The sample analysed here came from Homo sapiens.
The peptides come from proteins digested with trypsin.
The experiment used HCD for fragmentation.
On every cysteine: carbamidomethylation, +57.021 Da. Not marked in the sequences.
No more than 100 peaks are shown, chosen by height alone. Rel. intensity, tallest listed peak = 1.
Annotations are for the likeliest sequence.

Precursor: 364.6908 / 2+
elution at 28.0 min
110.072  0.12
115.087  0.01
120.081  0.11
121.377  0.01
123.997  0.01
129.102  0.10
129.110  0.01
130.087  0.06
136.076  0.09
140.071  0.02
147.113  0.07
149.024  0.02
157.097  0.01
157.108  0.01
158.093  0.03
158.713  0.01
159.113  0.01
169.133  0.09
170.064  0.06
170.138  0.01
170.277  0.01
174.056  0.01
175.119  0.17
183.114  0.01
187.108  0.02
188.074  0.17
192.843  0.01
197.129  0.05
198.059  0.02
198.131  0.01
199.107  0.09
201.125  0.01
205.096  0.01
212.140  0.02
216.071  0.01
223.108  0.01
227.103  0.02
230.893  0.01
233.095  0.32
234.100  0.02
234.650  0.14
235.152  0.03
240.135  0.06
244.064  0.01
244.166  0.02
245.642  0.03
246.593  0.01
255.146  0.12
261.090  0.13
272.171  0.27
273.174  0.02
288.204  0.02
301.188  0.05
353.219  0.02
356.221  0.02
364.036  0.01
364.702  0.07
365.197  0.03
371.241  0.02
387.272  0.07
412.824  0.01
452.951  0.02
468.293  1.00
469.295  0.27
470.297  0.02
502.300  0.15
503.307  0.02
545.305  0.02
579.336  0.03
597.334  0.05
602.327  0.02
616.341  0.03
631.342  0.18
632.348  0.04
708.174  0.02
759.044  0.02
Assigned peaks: y4 = 468.293, a2 = 233.095, y4 M+1 = 469.295, y2 = 272.171, y1 = 175.119, y4^2 = 234.650, b2 = 261.090, y2-17 = 255.146, PV-28 internal = 169.133, EP-28 internal = 199.107, y5 = 597.334, PV internal = 197.129, y4^2 M+1 = 235.152, y1-17 = 158.093, y3 = 371.241, y2 M+1 = 273.174, a2 M+1 = 234.100, EP internal = 227.103, y4 M+2 = 470.297, y1-18 = 157.108, PV-28 internal M+1 = 170.138, PV internal M+1 = 198.131
Best candidate: MEPVPR 0.98
Modifications: none
Molecular formula: C31H53N9O9S
Calculated mass: 727.3687 Da
Mass error: -2.3 ppm
Neutral mass: 727.367 Da
Order not shown by the fragments: none